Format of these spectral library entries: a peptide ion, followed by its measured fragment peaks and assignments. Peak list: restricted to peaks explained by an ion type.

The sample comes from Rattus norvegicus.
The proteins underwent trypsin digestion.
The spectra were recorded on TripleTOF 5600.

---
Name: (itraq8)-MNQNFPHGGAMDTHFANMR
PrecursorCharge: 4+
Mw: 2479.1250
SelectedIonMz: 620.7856
mzs: [110.071, 175.116, 420.196, 436.253, 491.230, 550.298, 638.298, 775.365, 802.873, 922.448, 939.463, 1307.561]
intensities: [89, 49, 34, 90, 37, 34, 100, 34, 51, 23, 34, 45]
ion: ["imm. H", "y1", "y3", "b1", "y4", "b2", "y5", "y6", "b12²⁺", "b5-NH3", "b5", "y12"]
P(correct): 99%

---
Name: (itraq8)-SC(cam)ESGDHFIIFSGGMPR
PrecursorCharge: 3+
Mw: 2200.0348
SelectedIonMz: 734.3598
mzs: [110.072, 175.115, 255.145, 272.170, 310.114, 349.151, 374.241, 392.240, 397.144, 460.243, 461.270, 517.245, 534.263, 539.223, 552.260, 586.276, 604.295, 653.333, 669.303, 681.322, 751.346, 768.351, 825.362, 864.447, 940.392, 977.522, 1124.571, 1224.498]
intensities: [100, 18, 60, 14, 10, 11, 20, 38, 14, 10, 11, 22, 14, 44, 10, 11, 25, 12, 12, 22, 40, 14, 16, 51, 71, 49, 25, 20]
ion: ["imm. H", "y1", "y2-NH3", "y2", "GDH internal", "FSGG internal", "FII internal", "b1", "SGDH internal", "y4", "IIFS internal", "y5", "b2-H2O", "b7²⁺", "b2", "y6-H2O", "y6", "a3", "b9²⁺", "b3", "y7", "b4", "b5", "y8", "b6", "y9", "y10", "b8"]
P(correct): 99%